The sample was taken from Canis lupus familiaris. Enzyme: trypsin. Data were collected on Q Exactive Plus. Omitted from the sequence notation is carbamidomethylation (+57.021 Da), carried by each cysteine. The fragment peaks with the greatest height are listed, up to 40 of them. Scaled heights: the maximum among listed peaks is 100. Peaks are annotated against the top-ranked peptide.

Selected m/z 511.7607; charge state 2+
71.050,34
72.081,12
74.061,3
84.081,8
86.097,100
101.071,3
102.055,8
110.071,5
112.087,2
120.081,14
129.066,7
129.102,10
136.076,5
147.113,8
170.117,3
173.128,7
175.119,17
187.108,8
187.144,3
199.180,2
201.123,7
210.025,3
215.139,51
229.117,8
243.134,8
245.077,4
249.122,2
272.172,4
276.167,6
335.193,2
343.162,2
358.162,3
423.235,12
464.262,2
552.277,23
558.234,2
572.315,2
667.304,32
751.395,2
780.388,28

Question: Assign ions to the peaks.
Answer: 175.119: y1, 276.167: y2, 423.235: y3, 552.277: y4, 667.304: y5, 780.388: y6, 243.134: b2, 102.055: a1, 215.139: a2, 201.123: int LD-CO, 229.117: int LD, 245.077: int DE, 249.122: int FT, 358.162: int LDE, 74.061: Imm-T, 86.097: Imm-L/I, 112.087: Imm-R-NH3, 120.081: Imm-F

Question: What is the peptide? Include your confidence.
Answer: EILDEFTR
Match confidence: near certain, 99%
Also possible: -